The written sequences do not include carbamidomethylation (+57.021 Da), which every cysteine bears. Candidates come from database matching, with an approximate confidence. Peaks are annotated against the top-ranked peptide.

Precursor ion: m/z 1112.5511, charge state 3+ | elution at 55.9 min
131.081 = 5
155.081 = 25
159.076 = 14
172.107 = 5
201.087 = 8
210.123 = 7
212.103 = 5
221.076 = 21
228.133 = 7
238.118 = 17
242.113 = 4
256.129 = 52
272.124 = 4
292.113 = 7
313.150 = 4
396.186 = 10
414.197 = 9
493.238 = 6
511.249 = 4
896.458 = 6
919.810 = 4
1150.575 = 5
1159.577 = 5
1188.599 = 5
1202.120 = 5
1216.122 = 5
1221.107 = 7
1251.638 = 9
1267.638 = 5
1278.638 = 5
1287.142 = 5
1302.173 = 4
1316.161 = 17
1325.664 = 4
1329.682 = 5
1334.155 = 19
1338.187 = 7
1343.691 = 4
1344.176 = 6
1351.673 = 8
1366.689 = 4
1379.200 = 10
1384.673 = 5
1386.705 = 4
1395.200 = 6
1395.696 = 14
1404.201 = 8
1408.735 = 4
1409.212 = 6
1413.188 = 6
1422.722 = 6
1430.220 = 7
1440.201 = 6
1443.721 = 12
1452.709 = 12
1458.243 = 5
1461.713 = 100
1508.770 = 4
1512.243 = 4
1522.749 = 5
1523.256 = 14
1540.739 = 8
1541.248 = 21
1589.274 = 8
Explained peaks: 221.076 is y2 +SD, 292.113 is y3 +A, 1221.107 is y23++, 1334.155 is y25++ +PE, 1384.673 is y26++ +T, 1413.188 is y27++ +G, 1461.713 is y28++ +P, 1512.243 is y29++ +T, 1540.739 is y30++ +G, 1589.274 is y31++ +P, 159.076 is b2 +AS, 256.129 is b3 +P, 313.150 is b4 +G, 414.197 is b5 +T, 511.249 is b6 +P, 1422.722 is b28++, 1458.243 is b29++ +A, 1522.749 is b30++ +E, 1452.709 is y28-H2O++, 238.118 is b3-H2O, 396.186 is b5-H2O, 493.238 is b6-H2O, 131.081 is a2, 228.133 is a3, 155.081 is internal-PG, 201.087 is internal-AE, 242.113 is internal-SPG, 272.124 is internal-AEA, 1523.256 is b30++ M+1, 1541.248 is y30++ M+1
Peptide candidates:
1) ASPGTPGTPELRPTFSPAFSRPSAFSSLAEASD (90%)
Mods: none | Chemical formula: C147H223N39O50 | Calculated monoisotopic mass: 3334.6106 Da | Precursor mass error: +6.3 ppm | Intensity explained: 66% | Source protein: LIM domain-binding protein 3 (LDB3, O75112) | Organism: Homo sapiens | Residues whose order the peaks leave open: A1-S2, P9-E10, L11-L28, S32-D33

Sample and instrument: Species of origin: Homo sapiens. Sample details: clinical group: histologically normal; time: fetal; material: heart; extract: basic reversed-phase peptide fractionation; method: basic reversed-phase fractionation, LTQ Orbitrap Elite; fraction: 25. Fragmentation type: HCD.